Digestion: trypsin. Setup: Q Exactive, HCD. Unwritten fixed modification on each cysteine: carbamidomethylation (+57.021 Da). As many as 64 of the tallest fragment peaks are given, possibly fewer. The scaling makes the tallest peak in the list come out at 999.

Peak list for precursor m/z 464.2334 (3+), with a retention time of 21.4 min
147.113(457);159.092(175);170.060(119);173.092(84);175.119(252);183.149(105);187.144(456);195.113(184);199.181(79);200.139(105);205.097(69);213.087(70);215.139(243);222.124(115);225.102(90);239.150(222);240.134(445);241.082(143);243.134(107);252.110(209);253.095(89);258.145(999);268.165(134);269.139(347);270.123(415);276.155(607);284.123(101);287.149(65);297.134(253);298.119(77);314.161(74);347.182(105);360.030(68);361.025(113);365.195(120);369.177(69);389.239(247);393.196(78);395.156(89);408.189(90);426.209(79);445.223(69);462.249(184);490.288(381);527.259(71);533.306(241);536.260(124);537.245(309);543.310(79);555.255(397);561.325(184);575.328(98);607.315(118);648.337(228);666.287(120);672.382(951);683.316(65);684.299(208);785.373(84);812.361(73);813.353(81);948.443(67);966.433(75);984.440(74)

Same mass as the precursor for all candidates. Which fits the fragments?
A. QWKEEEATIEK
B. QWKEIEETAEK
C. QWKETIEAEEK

It's A: QWKEEEATIEK. How many b and y ions match? 7 for A, 4 for B and 4 for C.

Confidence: firm, 99%
Identified fragments: 147.113 [y1], 276.155 [y2], 389.239 [y3], 490.288 [y4], 561.325 [y5], 948.443 [y8], 222.124 [b3 2+], 258.145 [y2-H2O], 543.310 [y5-H2O], 297.134 [b2-H2O], 298.119 [b2-NH3], 426.209 [b3-NH3], 555.255 [b4-NH3], 683.316 [b5-H2O], 684.299 [b5-NH3], 812.361 [b6-H2O], 984.440 [b8-H2O], 287.149 [a2], 159.092 [imm W]